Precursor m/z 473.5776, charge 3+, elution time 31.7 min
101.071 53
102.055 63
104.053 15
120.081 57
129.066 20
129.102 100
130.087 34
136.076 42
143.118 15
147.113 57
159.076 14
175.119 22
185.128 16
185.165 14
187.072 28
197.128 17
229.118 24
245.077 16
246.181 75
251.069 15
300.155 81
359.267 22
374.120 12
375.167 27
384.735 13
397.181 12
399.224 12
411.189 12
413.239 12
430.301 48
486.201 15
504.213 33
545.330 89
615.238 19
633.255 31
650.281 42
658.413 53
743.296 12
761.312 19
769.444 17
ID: KMDEEQLDALVK
Assignment confidence: very strong, 99%
PTMs: none
Chemical formula: C60H103N15O22S
Theoretical neutral mass: 1417.7123 Da
Matched intensity: 79%
Bond coverage: 9 of 11
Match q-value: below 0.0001
Protein: DNA-binding protein (MXAN_4480, Q1D3X4)
Species: Myxococcus xanthus
Measured neutral mass: 1417.711 Da
Matched peaks: 147.113 is y1, 246.181 is y2, 359.267 is y3, 430.301 is y4, 545.330 is y5, 658.413 is y6, 375.167 is b3, 504.213 is b4, 633.255 is b5, 761.312 is b6, 129.102 is y1-H2O, 130.087 is y1-NH3, 769.444 is y7-NH3, 384.735 is y7-H2O(2+), 486.201 is b4-H2O, 615.238 is b5-H2O, 743.296 is b6-H2O, 159.076 is internal-DA-CO, 185.128 is internal-AL, 187.072 is internal-DA, 229.118 is internal-LD, 245.077 is internal-DE, 300.155 is internal-LDA, 374.120 is internal-DEE, 399.224 is internal-DALV, 413.239 is internal-LDAL, 101.071 is immonium Q, 102.055 is immonium E, 104.053 is immonium M

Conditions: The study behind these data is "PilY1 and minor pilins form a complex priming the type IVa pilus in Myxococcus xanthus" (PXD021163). Sample organism: Myxococcus xanthus DK 1622. The protein sample was treated with trypsin for digestion. Recorded on Q Exactive.